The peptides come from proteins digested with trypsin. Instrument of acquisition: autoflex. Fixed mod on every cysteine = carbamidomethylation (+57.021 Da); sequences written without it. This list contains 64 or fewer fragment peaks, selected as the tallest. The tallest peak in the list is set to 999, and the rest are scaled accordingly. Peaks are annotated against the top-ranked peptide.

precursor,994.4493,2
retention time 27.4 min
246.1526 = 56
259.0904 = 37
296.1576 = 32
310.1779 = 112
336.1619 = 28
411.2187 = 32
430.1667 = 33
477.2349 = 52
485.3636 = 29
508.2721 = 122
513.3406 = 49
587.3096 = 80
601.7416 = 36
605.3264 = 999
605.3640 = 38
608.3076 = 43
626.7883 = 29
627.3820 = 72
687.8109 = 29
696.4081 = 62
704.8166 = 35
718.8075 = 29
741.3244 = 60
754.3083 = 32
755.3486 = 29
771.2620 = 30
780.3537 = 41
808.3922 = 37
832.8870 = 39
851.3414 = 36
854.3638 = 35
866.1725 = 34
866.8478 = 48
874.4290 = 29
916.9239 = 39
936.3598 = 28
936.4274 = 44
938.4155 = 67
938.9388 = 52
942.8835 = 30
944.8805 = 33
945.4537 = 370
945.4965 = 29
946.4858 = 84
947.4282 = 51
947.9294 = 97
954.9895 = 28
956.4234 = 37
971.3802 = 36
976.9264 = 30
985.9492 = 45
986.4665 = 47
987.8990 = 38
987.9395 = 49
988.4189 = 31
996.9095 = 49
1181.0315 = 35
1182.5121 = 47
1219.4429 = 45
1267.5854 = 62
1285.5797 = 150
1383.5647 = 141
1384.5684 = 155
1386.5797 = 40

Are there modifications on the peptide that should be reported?
Yes, it bears phosphorylation on S7.

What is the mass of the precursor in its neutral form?
That works out to 1986.884 Da: (m/z − 1.00728) × 2.

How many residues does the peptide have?
Its length is 17 residues.

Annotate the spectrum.
310.1779  y2
411.2187  y3
508.2721  y4
605.3264  y5
936.4274  y8
513.3406  b5
627.3820  b6
1383.5647  b12
587.3096  y5-H2O
696.4081  b7-H3PO4
1285.5797  b12-H3PO4
945.4537  precursor-H3PO4++
985.9492  precursor-NH3++
259.0904  int. EE
296.1576  int. PPT
1384.5684  b12 M+1

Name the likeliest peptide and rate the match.
KVATLNS[Phospho]EEESDPPTYK (near certain)